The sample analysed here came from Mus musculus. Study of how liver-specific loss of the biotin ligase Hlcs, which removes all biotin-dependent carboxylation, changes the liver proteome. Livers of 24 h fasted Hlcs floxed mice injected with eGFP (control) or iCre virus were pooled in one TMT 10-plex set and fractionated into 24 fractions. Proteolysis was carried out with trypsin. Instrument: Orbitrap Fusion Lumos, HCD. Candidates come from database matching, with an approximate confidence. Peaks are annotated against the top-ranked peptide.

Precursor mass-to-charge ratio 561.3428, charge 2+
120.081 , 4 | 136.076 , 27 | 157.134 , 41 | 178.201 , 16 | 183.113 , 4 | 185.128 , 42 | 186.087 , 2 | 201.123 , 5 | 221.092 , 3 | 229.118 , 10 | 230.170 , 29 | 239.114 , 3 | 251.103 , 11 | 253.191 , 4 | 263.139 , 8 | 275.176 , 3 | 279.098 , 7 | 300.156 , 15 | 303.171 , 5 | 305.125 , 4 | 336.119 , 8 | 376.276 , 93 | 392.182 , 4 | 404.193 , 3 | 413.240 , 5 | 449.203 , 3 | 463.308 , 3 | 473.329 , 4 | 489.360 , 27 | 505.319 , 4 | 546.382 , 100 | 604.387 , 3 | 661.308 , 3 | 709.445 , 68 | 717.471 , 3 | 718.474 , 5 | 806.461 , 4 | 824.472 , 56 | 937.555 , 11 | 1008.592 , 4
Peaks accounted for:
* 376.276 = y1 +K(+229.16)
* 489.360 = y2 +I
* 546.382 = y3 +G
* 709.445 = y4 +Y
* 824.472 = y5 +D
* 937.555 = y6 +L
* 1008.592 = y7 +A
* 185.128 = b2 +LA
* 413.240 = b4 +LD
* 806.461 = y5-H2O
* 157.134 = a2
* 201.123 = int(LD-CO)
* 221.092 = int(YG)
* 229.118 = int(LD)
* 251.103 = int(DY-CO)
* 279.098 = int(DY)
* 300.156 = int(ALD)
* 336.119 = int(DYG)
* 392.182 = int(LDY)
* 449.203 = int(LDYG)
* 136.076 = immonium Y
* 230.170 = whole tag
Peptide call: LALDYGIK(+229.16) [low]; alternatively LAIDYGIK(+229.16) [low]
These differ only by I and L, which have the same mass.